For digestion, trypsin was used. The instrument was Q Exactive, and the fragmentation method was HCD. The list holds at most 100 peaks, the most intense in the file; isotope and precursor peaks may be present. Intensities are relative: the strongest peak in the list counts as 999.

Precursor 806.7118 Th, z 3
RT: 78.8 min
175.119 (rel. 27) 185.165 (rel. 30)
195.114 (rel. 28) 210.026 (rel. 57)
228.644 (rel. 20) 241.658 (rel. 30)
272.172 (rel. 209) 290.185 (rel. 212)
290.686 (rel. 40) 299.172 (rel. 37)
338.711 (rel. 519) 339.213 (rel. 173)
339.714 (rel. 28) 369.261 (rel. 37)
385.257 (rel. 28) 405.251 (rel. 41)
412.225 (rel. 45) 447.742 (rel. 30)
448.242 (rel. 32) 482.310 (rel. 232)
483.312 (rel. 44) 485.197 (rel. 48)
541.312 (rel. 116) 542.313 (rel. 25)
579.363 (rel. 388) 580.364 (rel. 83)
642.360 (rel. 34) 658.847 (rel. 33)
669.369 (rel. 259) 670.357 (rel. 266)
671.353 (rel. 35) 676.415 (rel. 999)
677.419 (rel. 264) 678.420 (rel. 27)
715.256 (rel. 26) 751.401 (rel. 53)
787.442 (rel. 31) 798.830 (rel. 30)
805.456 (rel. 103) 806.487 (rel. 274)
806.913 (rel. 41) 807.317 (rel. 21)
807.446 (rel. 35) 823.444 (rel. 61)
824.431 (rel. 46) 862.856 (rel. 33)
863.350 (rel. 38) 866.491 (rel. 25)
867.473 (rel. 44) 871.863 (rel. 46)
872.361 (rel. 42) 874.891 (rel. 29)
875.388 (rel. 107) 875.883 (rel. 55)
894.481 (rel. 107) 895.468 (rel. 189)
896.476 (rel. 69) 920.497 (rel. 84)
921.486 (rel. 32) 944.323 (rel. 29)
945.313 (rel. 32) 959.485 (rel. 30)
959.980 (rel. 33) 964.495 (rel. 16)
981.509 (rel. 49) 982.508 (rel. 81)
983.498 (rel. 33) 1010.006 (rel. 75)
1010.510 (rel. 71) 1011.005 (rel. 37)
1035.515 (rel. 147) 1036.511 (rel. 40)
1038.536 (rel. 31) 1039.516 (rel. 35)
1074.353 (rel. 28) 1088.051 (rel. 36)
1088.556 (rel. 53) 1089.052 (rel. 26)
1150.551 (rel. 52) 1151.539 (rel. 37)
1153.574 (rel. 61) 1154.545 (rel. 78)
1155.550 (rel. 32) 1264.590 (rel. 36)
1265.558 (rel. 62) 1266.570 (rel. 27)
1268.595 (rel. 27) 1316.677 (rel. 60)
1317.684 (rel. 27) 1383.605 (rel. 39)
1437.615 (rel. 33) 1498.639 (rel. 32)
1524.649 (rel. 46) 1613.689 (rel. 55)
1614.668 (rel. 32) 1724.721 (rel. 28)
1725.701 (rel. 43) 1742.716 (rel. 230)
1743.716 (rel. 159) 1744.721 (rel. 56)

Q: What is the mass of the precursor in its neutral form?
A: 2417.114 Da, which is the difference m/z − 1.00728 multiplied by 3.

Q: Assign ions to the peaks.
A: [(175.119, "y1 +R"), (272.172, "y2 +P"), (385.257, "y3 +L"), (482.310, "y4 +P"), (241.658, "y4++"), (579.363, "y5 +P"), (290.185, "y5++"), (676.415, "y6 +P"), (338.711, "y6++"), (920.497, "y8 +DE"), (1035.515, "y9 +D"), (1150.551, "y10 +D"), (1265.558, "y11 +N[Deamidated]"), (1437.615, "y13 +GD"), (1524.649, "y14 +S"), (875.388, "y17++ +PGA"), (369.261, "b3 +IVR"), (541.312, "b5 +GD"), (669.369, "b6 +Q"), (823.444, "b8 +PG"), (412.225, "b8++"), (894.481, "b9 +A"), (447.742, "b9++"), (981.509, "b10 +S"), (1038.536, "b11 +G"), (1153.574, "b12 +D"), (1268.595, "b13 +N[Deamidated]"), (1383.605, "b14 +D"), (1498.639, "b15 +D"), (1613.689, "b16 +D"), (1742.716, "b17 +E"), (871.863, "b17++"), (787.442, "y7-H2O"), (964.495, "b10-NH3"), (798.830, "b16-NH3++"), (1724.721, "b17-H2O"), (1725.701, "b17-NH3"), (862.856, "b17-H2O++"), (185.165, "a2"), (866.491, "a9"), (195.114, "int(PP)"), (405.251, "int(PPPL)"), (485.197, "int(PGASGD)"), (290.686, "y5++ M+1"), (339.213, "y6++ M+1"), (339.714, "y6++ M+2"), (448.242, "b9++ M+1"), (483.312, "y4 M+1"), (542.313, "b5 M+1"), (580.364, "y5 M+1"), (677.419, "y6 M+1"), (678.420, "y6 M+2"), (863.350, "b17-H2O++ M+1"), (872.361, "b17++ M+1"), (875.883, "y17++ M+1"), (1036.511, "y9 M+1"), (1266.570, "y11 M+1"), (1743.716, "b17 M+1"), (1744.721, "b17 M+2")]

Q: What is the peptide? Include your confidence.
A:
  IVRGDQPGASGDN[Deamidated]DDDEPPPLPR | fairly confident

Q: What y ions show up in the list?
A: y1, y2, y3, y4, y5, y6, y8, y9, y10, y11, y13, y14 and y17.